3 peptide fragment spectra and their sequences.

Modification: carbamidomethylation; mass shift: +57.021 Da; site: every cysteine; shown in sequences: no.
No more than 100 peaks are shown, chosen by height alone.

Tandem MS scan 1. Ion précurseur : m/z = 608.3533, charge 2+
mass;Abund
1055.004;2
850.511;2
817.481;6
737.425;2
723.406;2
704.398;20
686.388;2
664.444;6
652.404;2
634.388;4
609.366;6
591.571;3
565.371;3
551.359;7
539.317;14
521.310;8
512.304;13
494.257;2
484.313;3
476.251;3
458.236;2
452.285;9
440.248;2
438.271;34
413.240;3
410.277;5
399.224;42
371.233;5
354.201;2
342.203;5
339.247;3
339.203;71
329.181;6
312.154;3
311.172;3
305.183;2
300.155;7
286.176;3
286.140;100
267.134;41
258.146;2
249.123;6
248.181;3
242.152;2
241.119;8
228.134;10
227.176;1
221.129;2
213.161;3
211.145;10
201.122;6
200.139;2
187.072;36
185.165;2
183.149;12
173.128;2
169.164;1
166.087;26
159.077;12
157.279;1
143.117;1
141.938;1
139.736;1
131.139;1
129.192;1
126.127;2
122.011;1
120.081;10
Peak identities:
| m/z | ion |
|---|---|
| 166.09 | y1 |
| 267.13 | y2 |
| 494.26 | y4 |
| 704.40 | y6 |
| 817.48 | y7 |
| 187.07 | b2 |
| 286.14 | b3 |
| 399.22 | b4 |
| 512.30 | b5 |
| 850.51 | b8 |
| 249.12 | y2-H2O |
| 476.25 | y4-H2O |
| 686.39 | y6-H2O |
| 159.08 | a2 |
| 258.15 | a3 |
| 484.31 | a5 |
| 173.13 | internal-VT-CO |
| 183.15 | internal-LP-CO |
| 185.17 | internal-VL-CO |
| 200.14 | internal-QV-CO |
| 201.12 | internal-VT |
| 211.15 | internal-LP |
| 213.16 | internal-VL |
| 227.18 | internal-LL |
| 228.13 | internal-QV |
| 311.17 | internal-QVT-H2O |
| 329.18 | internal-QVT |
| 339.20 | internal-PIQ |
| 438.27 | internal-PIQV |
| 452.29 | internal-LPIQ |
| 539.32 | internal-PIQVT |
| 120.08 | immonium F |
Peptide candidates:
  DAVLLPIQVTF (near certain)
Mods: none
Error: +0.8 ppm
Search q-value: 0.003
Neutral mass: 1214.692 Da

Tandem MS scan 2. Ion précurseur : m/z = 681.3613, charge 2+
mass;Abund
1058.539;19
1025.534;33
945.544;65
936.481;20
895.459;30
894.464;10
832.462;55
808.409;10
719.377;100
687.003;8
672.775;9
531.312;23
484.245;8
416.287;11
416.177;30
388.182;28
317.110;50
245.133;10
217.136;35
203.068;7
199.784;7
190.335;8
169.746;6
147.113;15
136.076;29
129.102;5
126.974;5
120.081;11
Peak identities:
| m/z | ion |
|---|---|
| 147.11 | y1 |
| 416.29 | y4 |
| 531.31 | y5 |
| 719.38 | y7 |
| 832.46 | y8 |
| 945.54 | y9 |
| 203.07 | b2 |
| 317.11 | b3 |
| 416.18 | b4 |
| 129.10 | y1-H2O |
| 388.18 | a4 |
Peptide candidates:
  SDNVLLGMDGIVK picked at isotope +1 (near certain)
Mods: none
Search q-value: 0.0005
Neutral mass: 1360.708 Da (M+1 peak)

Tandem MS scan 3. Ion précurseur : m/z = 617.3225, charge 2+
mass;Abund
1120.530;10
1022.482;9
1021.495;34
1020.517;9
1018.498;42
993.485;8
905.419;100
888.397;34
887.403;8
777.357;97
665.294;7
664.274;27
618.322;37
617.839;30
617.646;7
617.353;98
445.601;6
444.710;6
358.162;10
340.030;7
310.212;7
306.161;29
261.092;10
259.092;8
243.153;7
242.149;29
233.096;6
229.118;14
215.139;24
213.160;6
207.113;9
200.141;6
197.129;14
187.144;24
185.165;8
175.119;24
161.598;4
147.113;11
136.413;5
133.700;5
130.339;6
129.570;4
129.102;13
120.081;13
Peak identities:
| m/z | ion |
|---|---|
| 175.12 | y1 |
| 306.16 | y2 |
| 664.27 | y5 |
| 777.36 | y6 |
| 905.42 | y7 |
| 1018.50 | y8 |
| 215.14 | b2 |
| 887.40 | y7-H2O |
| 888.40 | y7-NH3 |
| 197.13 | b2-H2O |
| 310.21 | b3-H2O |
| 187.14 | a2 |
| 242.15 | internal-IQ |
| 243.15 | internal-IQ M+1 |
Peptide candidates:
  LTIQIENDMR picked at isotope +1 (near certain)
Mods: none
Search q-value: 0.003
Neutral mass: 1232.630 Da (M+1 peak)

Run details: The study covers Spodoptera frugiperda and Trichoplusia ni. Digestion of the proteins employed trypsin. Note that fragments of known charge are reported as if singly charged.